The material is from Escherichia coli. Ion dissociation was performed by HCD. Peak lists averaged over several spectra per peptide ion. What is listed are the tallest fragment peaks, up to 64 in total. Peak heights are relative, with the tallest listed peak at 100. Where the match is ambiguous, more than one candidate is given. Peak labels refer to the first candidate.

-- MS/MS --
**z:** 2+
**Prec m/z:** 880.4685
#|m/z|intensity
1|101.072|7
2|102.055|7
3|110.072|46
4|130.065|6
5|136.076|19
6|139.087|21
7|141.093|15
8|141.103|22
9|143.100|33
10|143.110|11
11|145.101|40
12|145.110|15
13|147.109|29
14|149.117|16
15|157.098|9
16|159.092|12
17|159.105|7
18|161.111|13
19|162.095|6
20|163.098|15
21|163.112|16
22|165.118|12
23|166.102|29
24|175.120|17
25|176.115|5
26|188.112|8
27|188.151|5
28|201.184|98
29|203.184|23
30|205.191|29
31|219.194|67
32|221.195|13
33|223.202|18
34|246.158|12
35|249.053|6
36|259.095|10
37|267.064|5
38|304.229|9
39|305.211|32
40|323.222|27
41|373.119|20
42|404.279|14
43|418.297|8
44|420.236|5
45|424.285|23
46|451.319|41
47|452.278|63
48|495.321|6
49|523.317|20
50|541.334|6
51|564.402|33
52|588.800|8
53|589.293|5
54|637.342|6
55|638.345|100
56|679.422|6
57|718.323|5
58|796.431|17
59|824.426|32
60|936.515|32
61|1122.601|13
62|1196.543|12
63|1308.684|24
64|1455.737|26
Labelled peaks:
imm(W): 159.092
cleaved tag: 305.211
internal PC[+57.0215]D: 373.119
y4^2: 420.236
a1: 424.285
y1: 451.319
b1: 452.278
a2: 495.321
b2: 523.317
y2: 564.402
b3: 638.345
y3: 679.422
a4: 796.431
b4: 824.426
y5: 936.515
y6: 1122.601
b7: 1196.543
y8: 1308.684
Candidate: [+304.2054]-FADWPC[+57.0215]DLK[+304.2054]
ID confidence: almost certain
Lower-ranked matches: none found
Bonds covered: 8 of 8 | Protein: Methionine synthase (metH, P13009)